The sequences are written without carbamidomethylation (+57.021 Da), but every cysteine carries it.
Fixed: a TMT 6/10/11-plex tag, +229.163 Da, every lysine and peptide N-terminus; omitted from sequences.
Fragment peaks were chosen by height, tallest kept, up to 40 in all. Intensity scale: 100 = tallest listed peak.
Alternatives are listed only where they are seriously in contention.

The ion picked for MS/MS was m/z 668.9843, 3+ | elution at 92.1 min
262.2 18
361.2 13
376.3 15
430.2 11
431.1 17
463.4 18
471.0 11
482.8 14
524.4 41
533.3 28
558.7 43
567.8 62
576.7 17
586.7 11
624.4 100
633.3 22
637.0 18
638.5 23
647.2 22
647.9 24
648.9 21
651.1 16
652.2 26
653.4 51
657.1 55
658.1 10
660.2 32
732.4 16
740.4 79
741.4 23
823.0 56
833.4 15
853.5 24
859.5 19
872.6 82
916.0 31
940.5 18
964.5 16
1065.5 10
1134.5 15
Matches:
1. SQSGDEMTSLSEYVSR: firm
Formula: C79[13C]4H134N21[15N]O33S; Calculated mass: 2003.9309 Da; Share of listed intensity explained: 67%; Cleavages seen: 11 of 15; Source protein: Heat shock protein HSP 90-beta (HSP90AB1, P08238); Position in protein: 460-475; Taxon: Homo sapiens; Measured neutral mass: 2003.931 Da; Termini: one end was not made by the enzyme; Residues whose order the peaks leave open: S1-D5
What each peak is:
- b10-H2O^2, 624.4
- b14^2, 872.6
- y6, 740.4
- b9-H2O^2, 567.8
- b13^2, 823.0
- y5, 653.4
- y4, 524.4
- b15^2, 916.0
- b8^2, 533.3
- y7, 853.5
- b10^2, 633.3
- y8, 940.5
- y2, 262.2
- b9^2, 576.7
- b12-H2O^2, 732.4
- y11^2, 651.1
- b7, 964.5
- b9-H2O, 1134.5
- b6, 833.4
- b7^2, 482.8
- y3, 361.2
- y10^2, 586.7
- y8^2, 471.0
- b8, 1065.5

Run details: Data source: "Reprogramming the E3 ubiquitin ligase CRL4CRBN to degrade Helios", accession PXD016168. Sample organism: Homo sapiens. Conditions of this sample: run type: fraction series; strain: Jurkat; material: cells; health: T-cell acute lymphoblastic leukemia cell line; time: 4 hours; tmt channels: vehicle (DMSO) x3, ALV1 1 µM, ALV2 1 µM; fraction: 24. Peptides were produced with trypsin as the protease. Mass spectrometer Orbitrap Fusion Lumos, fragmentation CID. The fragment scans are low resolution (about ±0.5 m/z).